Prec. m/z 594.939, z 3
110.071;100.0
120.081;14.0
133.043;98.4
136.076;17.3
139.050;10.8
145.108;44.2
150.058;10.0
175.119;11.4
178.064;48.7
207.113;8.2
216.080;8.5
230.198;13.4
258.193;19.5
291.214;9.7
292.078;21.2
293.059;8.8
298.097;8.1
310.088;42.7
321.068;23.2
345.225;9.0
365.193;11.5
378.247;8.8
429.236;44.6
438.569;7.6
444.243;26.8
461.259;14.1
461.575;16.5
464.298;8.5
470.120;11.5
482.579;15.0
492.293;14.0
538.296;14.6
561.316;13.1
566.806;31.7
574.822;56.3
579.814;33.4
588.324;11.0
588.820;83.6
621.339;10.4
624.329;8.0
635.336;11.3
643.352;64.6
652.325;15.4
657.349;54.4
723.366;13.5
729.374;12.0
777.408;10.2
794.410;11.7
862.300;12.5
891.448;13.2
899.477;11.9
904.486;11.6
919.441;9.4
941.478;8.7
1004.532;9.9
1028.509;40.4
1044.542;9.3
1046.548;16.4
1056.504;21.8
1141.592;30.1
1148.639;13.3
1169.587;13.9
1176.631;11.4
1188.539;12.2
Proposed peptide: [+144.1021]-ISFC[+57.0215]IRPGTHC[+57.0215]C[+57.0215]M
Reliability: 99%
Alternative assignments: none close
Modifications: an iTRAQ 4-plex tag on the N-terminus, carbamidomethylation on C4, carbamidomethylation on C11 and carbamidomethylation on C12; Monoisotopic mass: 1781.7956 Da; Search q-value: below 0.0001; Measured neutral mass: 1781.795 Da; Order taken from the database: I5-R6, P7-G8
Fragment assignments: y1 (150.058) | y2 (310.088) | y3 (470.120) | y7 (862.300) | b1 (258.193) | b2 (345.225) | b3 (492.293) | b4 (652.325) | b6^2 (461.259) | b8^2 (538.296) | b9 (1176.631) | b9^2 (588.820) | b10^2 (657.349) | y2-18 (292.078) | b6-17 (904.486) | b9-18^2 (579.814) | a1 (230.198) | a3 (464.298) | a4 (624.329) | a9 (1148.639) | Imm-H (110.071) | Imm-F (120.081) | Imm-C(cam) (133.043) | cleaved tag (145.108)

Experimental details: The sample under study is from Mus musculus. Sample details: material: sperm; itraq mix: Cmtm4 knockout and wild type. The sample was digested using trypsin. The instrument used was Q Exactive.